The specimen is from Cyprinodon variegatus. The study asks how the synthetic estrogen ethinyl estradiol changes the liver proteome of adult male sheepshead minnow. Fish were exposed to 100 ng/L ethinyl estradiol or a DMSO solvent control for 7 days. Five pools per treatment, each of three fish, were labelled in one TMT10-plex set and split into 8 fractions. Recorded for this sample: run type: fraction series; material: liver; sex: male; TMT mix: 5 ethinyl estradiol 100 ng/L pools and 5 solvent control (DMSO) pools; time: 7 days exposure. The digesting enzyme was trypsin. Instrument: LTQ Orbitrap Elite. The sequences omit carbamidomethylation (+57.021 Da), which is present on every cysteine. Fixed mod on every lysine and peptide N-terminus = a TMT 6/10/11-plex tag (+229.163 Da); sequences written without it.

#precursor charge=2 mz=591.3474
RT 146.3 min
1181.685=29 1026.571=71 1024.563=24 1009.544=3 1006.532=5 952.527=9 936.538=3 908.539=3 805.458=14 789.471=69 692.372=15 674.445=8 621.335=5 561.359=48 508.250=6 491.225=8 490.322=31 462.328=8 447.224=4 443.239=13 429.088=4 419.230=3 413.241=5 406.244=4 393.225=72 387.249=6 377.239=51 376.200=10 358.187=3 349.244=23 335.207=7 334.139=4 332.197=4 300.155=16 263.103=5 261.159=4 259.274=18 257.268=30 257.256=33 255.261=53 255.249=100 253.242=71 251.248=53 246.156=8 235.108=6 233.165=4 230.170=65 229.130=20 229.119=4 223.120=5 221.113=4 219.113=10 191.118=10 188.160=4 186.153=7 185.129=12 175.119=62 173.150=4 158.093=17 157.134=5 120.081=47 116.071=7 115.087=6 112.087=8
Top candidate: FIALDFAR
Chance of being right: 0.99
Modified residues: only the fixed ones; Molecular formula: C54[13C]4H89N12[15N]O13; Calculated mass: 1180.6807 Da; Error: -0.4 ppm; Share of listed intensity explained: 56%; Bonds covered: 7 of 7; Source protein: Zgc:64106 (A0A3Q2EBU8); Taxon: Cyprinodon variegatus; Order not shown by the fragments: none
Labelled peaks: 112.087 immonium R-NH3 | 120.081 immonium F | 157.134 int IA-CO | 158.093 y_1-NH3+ | 175.119 y_1+ | 185.129 int IA | 191.118 int FA-CO | 219.113 int FA | 229.119 int LD | 229.130 y_2-NH3+ | 230.170 whole tag | 235.108 int DF-CO | 246.156 y_2+ | 263.103 int DF | 300.155 int ALD | 334.139 int DFA | 349.244 a_1+ | 376.200 y_3-NH3+ | 377.239 b_1+ | 393.225 y_3+ | 413.241 int IALD | 447.224 int ALDF | 462.328 a_2+ | 490.322 b_2+ | 491.225 y_4-NH3+ | 508.250 y_4+ | 561.359 b_3+ | 621.335 y_5+ | 674.445 b_4+ | 692.372 y_6+ | 789.471 b_5+ | 805.458 y_7+ | 908.539 a_6+ | 936.538 b_6+ | 1181.685 prec+